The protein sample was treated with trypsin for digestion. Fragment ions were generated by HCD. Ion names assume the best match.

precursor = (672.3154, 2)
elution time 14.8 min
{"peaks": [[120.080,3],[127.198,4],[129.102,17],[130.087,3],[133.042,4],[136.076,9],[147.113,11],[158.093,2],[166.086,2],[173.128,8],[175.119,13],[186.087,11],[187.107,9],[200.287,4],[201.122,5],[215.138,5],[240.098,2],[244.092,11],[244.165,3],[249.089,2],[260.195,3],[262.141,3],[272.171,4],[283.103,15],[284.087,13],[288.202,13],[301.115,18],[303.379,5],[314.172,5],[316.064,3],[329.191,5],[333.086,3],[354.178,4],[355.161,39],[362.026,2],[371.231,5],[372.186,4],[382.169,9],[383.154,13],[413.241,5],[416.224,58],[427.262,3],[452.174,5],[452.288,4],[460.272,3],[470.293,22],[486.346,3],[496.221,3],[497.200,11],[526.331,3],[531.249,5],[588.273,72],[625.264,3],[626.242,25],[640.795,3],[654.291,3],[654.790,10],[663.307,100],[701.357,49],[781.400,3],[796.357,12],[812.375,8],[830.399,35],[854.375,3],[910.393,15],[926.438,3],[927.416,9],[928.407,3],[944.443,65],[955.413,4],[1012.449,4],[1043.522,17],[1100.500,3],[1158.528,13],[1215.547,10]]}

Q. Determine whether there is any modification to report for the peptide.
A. No, none to report.

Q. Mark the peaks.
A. 175.119 (y1) | 272.171 (y2) | 329.191 (y3) | 416.224 (y4) | 531.249 (y5) | 588.273 (y6) | 701.357 (y7) | 830.399 (y8) | 944.443 (y9) | 1158.528 (y11) | 186.087 (b2) | 301.115 (b3) | 928.407 (b9) | 926.438 (y9-H2O) | 927.416 (y9-NH3) | 283.103 (b3-H2O) | 284.087 (b3-NH3) | 382.169 (b4-H2O) | 383.154 (b4-NH3) | 497.200 (b5-NH3) | 626.242 (b6-NH3) | 910.393 (b9-H2O) | 158.093 (a2) | 663.307 (parent-H2O^2) | 244.092 (int(NE))

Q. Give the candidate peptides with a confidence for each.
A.
1. QGDVNELGDSGPR, probability 0.99

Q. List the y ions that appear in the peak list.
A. y1, y2, y3, y4, y5, y6, y7, y8, y9 and y11.

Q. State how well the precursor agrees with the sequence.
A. The error is +3.7 ppm, given a calculated m/z of 672.3129.